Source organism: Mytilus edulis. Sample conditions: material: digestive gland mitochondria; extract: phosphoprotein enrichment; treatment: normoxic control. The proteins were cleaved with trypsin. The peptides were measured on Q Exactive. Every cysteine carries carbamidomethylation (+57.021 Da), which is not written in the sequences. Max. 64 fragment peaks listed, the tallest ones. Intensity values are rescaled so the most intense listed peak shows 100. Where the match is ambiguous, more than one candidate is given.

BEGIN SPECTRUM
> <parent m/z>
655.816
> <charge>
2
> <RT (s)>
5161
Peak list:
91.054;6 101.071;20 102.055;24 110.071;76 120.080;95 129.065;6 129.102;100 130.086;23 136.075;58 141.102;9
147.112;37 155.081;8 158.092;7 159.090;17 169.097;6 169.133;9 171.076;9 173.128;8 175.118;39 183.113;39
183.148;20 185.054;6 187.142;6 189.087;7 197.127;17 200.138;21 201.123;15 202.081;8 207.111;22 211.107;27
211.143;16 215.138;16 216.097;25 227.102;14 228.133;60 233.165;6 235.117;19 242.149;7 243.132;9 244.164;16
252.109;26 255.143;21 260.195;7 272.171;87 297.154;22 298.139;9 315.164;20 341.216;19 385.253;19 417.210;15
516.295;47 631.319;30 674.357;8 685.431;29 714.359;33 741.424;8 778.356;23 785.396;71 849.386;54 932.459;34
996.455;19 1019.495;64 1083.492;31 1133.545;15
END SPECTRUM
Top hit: LNSFAM(ox)DMIPR
Match confidence: 99%
Mods: oxidation on M6; Chemical formula: C56H91N15O17S2; Explained intensity: 51%; Cleavages seen: 9 of 10; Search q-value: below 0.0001; Taxon: Mytilus edulis; Observed mass: 1309.617 Da
Peaks accounted for:
imm(F): 120.08
y1-17: 158.09
y1: 175.12
a2: 200.14
b2-17: 211.11
b2: 228.13
y2-17: 255.14
y2: 272.17
b3-18: 297.15
b3-17: 298.14
b3: 315.16
y3: 385.25
y4: 516.30
y5: 631.32
y6-64: 714.36
y6: 778.36
y7-64: 785.40
y7: 849.39
y8-64: 932.46
y8: 996.46
y9-64: 1019.50
y9: 1083.49